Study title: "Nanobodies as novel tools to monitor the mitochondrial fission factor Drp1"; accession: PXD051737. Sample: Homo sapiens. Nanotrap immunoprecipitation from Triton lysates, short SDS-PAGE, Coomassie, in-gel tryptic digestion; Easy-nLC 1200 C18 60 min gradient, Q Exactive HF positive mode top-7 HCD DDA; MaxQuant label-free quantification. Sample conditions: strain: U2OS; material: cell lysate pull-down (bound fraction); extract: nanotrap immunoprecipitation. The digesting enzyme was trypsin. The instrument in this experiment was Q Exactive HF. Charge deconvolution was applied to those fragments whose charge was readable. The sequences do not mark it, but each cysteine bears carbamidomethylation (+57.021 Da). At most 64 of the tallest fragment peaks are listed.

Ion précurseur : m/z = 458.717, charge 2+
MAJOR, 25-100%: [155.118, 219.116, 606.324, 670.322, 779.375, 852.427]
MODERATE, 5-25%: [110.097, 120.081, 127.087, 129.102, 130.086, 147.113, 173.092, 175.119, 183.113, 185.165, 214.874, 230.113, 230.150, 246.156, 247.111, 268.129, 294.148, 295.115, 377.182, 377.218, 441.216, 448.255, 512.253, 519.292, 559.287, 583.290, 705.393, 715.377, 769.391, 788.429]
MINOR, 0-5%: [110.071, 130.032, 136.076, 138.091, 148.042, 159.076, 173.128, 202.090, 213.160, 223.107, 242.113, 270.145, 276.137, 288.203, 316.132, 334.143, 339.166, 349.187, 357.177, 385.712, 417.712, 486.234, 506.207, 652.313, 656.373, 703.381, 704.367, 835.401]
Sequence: M[Oxidation]VSAAFM[Oxidation]K (0.99)
Monoisotopic mass: 915.4194 Da | Bonds covered: 7 of 7 | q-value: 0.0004 | Neutral mass: 915.419 Da
Peak annotations: 120.081: immonium F; 129.102: y1-H2O; 130.086: y1-NH3; 147.113: y1; 183.113: b2-CH4SO; 219.116: a2; 230.113: int(SAA); 230.150: y2-CH4SO; 247.111: b2; 270.145: b3-CH4SO; 276.137: y2-H2O; 294.148: y2; 316.132: b3-H2O; 334.143: b3; 377.182: int(SAAF); 377.218: y3-CH4SO; 441.216: y3; 448.255: y4-CH4SO; 512.253: y4; 519.292: y5-CH4SO; 559.287: b6-CH4SO; 583.290: y5; 606.324: y6-CH4SO; 652.313: y6-H2O; 670.322: y6; 705.393: y7-CH4SO; 769.391: y7